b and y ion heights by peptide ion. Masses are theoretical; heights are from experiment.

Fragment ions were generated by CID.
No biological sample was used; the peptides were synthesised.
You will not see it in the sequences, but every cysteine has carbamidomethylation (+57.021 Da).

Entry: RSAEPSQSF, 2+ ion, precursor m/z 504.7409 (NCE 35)
(166.086 21) [y1];
(244.140 1) [b2];
(253.118 54) [y2];
(271.140 1) [b5²⁺];
(315.178 4) [b3];
(378.685 4) [b7²⁺];
(381.177 6) [y3];
(422.201 100) [b8²⁺];
(444.220 91) [b4];
(468.209 2) [y4];
(541.273 3) [b5];
(565.262 77) [y5];
(628.305 12) [b6];
(694.304 2) [y6];
(756.363 89) [b7];
(765.341 1) [y7];
(843.396 43) [b8];
(852.373 1) [y8]

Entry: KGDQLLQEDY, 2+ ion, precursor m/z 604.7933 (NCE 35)
(182.081 17) [y1];
(186.124 1) [b2];
(297.108 31) [y2];
(301.151 1) [b3];
(328.192 1) [b6²⁺];
(392.222 2) [b7²⁺];
(426.151 22) [y3];
(429.209 7) [b4];
(456.743 4) [b8²⁺];
(514.256 52) [b9²⁺];
(542.293 31) [b5];
(554.209 63) [y4];
(655.377 100) [b6];
(667.293 22) [y5];
(780.377 9) [y6];
(783.436 90) [b7];
(908.436 1) [y7];
(912.479 62) [b8];
(1023.463 1) [y8];
(1027.505 67) [b9];
(1080.484 1) [y9]

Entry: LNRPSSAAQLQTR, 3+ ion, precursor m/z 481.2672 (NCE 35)
(138.587 1) [y2²⁺];
(175.119 4) [y1];
(202.616 1) [y3²⁺];
(228.134 2) [b2];
(241.148 1) [b4²⁺];
(259.158 7) [y4²⁺];
(276.167 29) [y2];
(323.188 9) [y5²⁺];
(328.180 1) [b6²⁺];
(358.706 13) [y6²⁺];
(363.698 20) [b7²⁺];
(384.235 6) [b3];
(394.225 4) [y7²⁺];
(399.217 73) [b8²⁺];
(404.225 54) [y3];
(463.246 100) [b9²⁺];
(481.257 1) [y9²⁺];
(481.288 1) [b4];
(517.309 63) [y4];
(519.788 73) [b10²⁺];
(529.783 3) [y10²⁺];
(568.320 2) [b5];
(583.817 14) [b11²⁺];
(607.834 13) [y11²⁺];
(634.341 8) [b12²⁺];
(645.368 40) [y5];
(655.352 5) [b6];
(664.855 6) [y12²⁺];
(716.405 7) [y6];
(726.389 15) [b7];
(787.442 1) [y7];
(797.426 13) [b8];
(874.474 1) [y8];
(925.485 5) [b9];
(961.506 1) [y9];
(1038.569 1) [b10];
(1166.628 1) [b11]

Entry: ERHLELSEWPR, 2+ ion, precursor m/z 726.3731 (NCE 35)
(272.172 7) [y2];
(286.151 7) [b2];
(333.172 1) [b5²⁺];
(394.208 2) [y6²⁺];
(423.210 3) [b3];
(433.230 1) [b7²⁺];
(458.251 34) [y3];
(497.751 1) [b8²⁺];
(536.294 4) [b4];
(583.801 7) [y9²⁺];
(587.294 4) [y4];
(590.791 1) [b9²⁺];
(639.317 6) [b10²⁺];
(661.852 100) [y10²⁺];
(665.337 20) [b5];
(674.326 11) [y5];
(778.421 5) [b6];
(787.410 24) [y6];
(865.453 5) [b7];
(916.452 12) [y7];
(994.495 32) [b8];
(1029.536 10) [y8];
(1166.595 30) [y9];
(1180.575 12) [b9];
(1277.627 3) [b10];
(1322.696 1) [y10]

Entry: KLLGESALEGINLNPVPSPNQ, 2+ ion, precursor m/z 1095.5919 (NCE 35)
(355.270 1) [b3];
(358.172 15) [y3];
(412.292 1) [b4];
(445.204 2) [y4];
(541.334 2) [b5];
(542.257 62) [y5];
(556.322 1) [b11²⁺];
(613.343 1) [b12²⁺];
(628.366 1) [b6];
(641.325 2) [y6];
(699.404 2) [b7];
(726.906 1) [b14²⁺];
(738.378 26) [y7];
(775.433 1) [b15²⁺];
(812.488 7) [b8];
(824.967 1) [b16²⁺];
(852.421 17) [y8];
(873.493 1) [b17²⁺];
(917.009 1) [b18²⁺];
(941.530 16) [b9];
(965.505 5) [y9];
(965.536 5) [b19²⁺];
(998.552 3) [b10];
(1022.557 6) [b20²⁺];
(1079.548 12) [y10];
(1111.636 20) [b11];
(1192.632 1) [y11];
(1225.679 4) [b12];
(1249.654 11) [y12];
(1338.763 23) [b13];
(1378.696 7) [y13];
(1452.806 38) [b14];
(1491.780 2) [y14];
(1549.858 2) [b15];
(1562.817 1) [y15];
(1648.927 100) [b16];
(1649.849 49) [y16];
(1745.980 1) [b17];
(1778.892 1) [y17];
(1833.012 10) [b18];
(1835.913 2) [y18];
(1930.064 1) [b19];
(1948.997 1) [y19]

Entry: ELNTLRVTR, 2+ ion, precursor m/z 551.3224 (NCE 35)
(175.119 11) [y1];
(243.134 2) [b2];
(266.172 1) [y4²⁺];
(276.167 7) [y2];
(322.714 4) [y5²⁺];
(357.177 3) [b3];
(364.208 4) [b6²⁺];
(373.238 5) [y6²⁺];
(375.235 16) [y3];
(413.743 5) [b7²⁺];
(430.259 10) [y7²⁺];
(458.225 3) [b4];
(486.801 100) [y8²⁺];
(531.336 4) [y4];
(571.309 2) [b5];
(644.420 2) [y5];
(727.410 6) [b6];
(745.468 2) [y6];
(826.478 4) [b7];
(859.511 2) [y7];
(927.526 15) [b8];
(972.595 1) [y8]

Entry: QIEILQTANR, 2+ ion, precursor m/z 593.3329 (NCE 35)
(175.119 3) [y1];
(242.150 11) [b2];
(289.162 21) [y2];
(295.156 1) [y5²⁺];
(351.698 1) [y6²⁺];
(360.199 32) [y3];
(371.193 9) [b3];
(408.240 6) [y7²⁺];
(461.247 80) [y4];
(472.762 7) [y8²⁺];
(484.277 19) [b4];
(529.304 2) [y9²⁺];
(589.305 13) [y5];
(597.361 2) [b5];
(702.389 100) [y6];
(725.419 11) [b6];
(815.473 28) [y7];
(826.467 6) [b7];
(897.504 8) [b8];
(944.516 54) [y8];
(1011.547 4) [b9];
(1057.600 1) [y9]

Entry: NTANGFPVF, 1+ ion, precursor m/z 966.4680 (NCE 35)
(287.135 1) [b3];
(362.207 39) [y3];
(401.178 5) [b4];
(458.199 3) [b5];
(509.276 14) [y4];
(566.297 6) [y5];
(605.268 100) [b6];
(680.340 11) [y6];
(702.321 3) [b7];
(751.377 15) [y7];
(801.389 49) [b8];
(852.425 4) [y8]

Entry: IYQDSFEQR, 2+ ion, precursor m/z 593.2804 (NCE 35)
(175.119 2) [y1];
(277.155 33) [b2];
(303.178 14) [y2];
(333.664 1) [y5²⁺];
(391.177 1) [y6²⁺];
(405.213 21) [b3];
(432.220 20) [y3];
(455.207 47) [y7²⁺];
(520.240 15) [b4];
(536.738 36) [y8²⁺];
(579.289 19) [y4];
(607.272 6) [b5];
(666.321 30) [y5];
(754.341 6) [b6];
(781.348 71) [y6];
(883.383 5) [b7];
(909.406 100) [y7];
(1011.442 4) [b8];
(1072.469 6) [y8]

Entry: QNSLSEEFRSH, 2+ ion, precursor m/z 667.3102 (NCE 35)
(243.109 2) [y2];
(330.141 1) [b3];
(338.164 1) [y5²⁺];
(399.210 4) [y3];
(443.225 1) [b4];
(446.201 1) [y7²⁺];
(502.743 1) [y8²⁺];
(530.257 1) [b5];
(546.259 9) [y9²⁺];
(546.278 9) [y4];
(603.281 3) [y10²⁺];
(659.299 100) [b6];
(675.321 5) [y5];
(788.342 1) [b7];
(804.363 5) [y6];
(891.396 10) [y7];
(935.411 1) [b8];
(1004.480 3) [y8];
(1091.512 6) [y9];
(1178.544 2) [b10];
(1205.555 1) [y10]

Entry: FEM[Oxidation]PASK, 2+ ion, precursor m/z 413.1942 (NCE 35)
(147.113 4) [y1];
(234.145 7) [y2];
(275.139 2) [y5²⁺];
(277.118 44) [b2];
(305.182 1) [y3];
(339.660 2) [y6²⁺];
(402.235 46) [y4];
(424.154 10) [b3];
(521.206 1) [b4];
(549.270 100) [y5];
(592.244 6) [b5];
(678.313 20) [y6];
(679.276 10) [b6]